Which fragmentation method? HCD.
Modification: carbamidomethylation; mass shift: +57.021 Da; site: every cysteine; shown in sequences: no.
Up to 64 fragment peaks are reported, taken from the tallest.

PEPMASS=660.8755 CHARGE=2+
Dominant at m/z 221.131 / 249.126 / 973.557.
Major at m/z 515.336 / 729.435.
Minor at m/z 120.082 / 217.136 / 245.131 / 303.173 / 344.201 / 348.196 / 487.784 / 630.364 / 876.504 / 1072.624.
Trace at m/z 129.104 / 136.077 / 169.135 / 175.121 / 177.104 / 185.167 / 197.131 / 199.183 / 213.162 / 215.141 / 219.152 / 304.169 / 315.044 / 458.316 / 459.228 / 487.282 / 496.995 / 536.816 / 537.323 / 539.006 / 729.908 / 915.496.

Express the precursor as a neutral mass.
Subtract 1.00728 from the m/z and multiply the result by 2: 1319.736 Da.

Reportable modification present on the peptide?
None to report.

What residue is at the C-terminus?
Arginine, symbol R.

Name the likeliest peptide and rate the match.
TFVPFVDGGILR, 99%

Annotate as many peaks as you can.
120.082 -> Imm-F, 169.135 -> int(VP-CO), 175.121 -> y(1), 197.131 -> int(VP), 217.136 -> int(PF-CO), 221.131 -> a(2), 245.131 -> int(PF), 249.126 -> b(2), 344.201 -> int(FVP), 348.196 -> b(3), 458.316 -> y(4), 459.228 -> int(PFVD), 487.282 -> y(9) 2+, 487.784 -> y(9) 2+ isotope, 515.336 -> y(5), 536.816 -> y(10) 2+, 630.364 -> y(6), 729.435 -> y(7), 876.504 -> y(8), 973.557 -> y(9), 1072.624 -> y(10)

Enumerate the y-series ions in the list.
y1, y4, y5, y6, y7, y8, y9 and y10.